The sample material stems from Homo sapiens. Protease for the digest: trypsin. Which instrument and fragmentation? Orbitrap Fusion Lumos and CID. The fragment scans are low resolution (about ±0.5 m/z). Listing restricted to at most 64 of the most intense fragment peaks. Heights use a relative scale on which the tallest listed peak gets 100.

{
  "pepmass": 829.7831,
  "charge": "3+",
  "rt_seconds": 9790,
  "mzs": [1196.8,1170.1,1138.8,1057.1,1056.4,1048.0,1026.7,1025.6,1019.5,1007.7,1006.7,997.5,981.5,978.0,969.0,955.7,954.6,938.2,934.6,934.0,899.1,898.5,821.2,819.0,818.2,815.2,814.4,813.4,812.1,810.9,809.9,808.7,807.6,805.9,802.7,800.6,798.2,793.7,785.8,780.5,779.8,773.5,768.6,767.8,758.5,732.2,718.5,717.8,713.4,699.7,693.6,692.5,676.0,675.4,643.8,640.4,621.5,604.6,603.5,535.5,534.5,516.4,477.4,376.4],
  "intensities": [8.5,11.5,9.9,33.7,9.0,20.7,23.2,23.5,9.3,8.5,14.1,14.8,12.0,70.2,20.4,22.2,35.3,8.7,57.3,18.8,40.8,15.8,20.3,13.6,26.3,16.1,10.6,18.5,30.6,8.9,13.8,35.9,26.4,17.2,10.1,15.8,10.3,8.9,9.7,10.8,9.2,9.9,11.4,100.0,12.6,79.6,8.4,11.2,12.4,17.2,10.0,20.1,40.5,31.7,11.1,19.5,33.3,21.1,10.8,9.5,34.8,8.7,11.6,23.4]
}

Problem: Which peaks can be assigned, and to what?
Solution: 767.8: b13++, 732.2: b12++, 978.0: b17++, 954.6: y7, 534.5: y3, 621.5: y4, 675.4: b11++, 807.6: y6, 1025.6: y8, 376.4: y1, 955.7: y7 13C, 604.6: b9++, 692.5: y5, 934.0: b16++, 898.5: b15++, 758.5: b13-H2O++, 477.4: y2, 603.5: y4-H2O, 693.6: y5 13C, 1138.8: y9, 535.5: y3 13C, 1056.4: y19++

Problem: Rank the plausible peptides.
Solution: [TMT6plex]-M[Oxidation]IPAHDSPLAALAFDASGTK[TMT6plex]
Match confidence: confident, 98%
Not ruled out: none close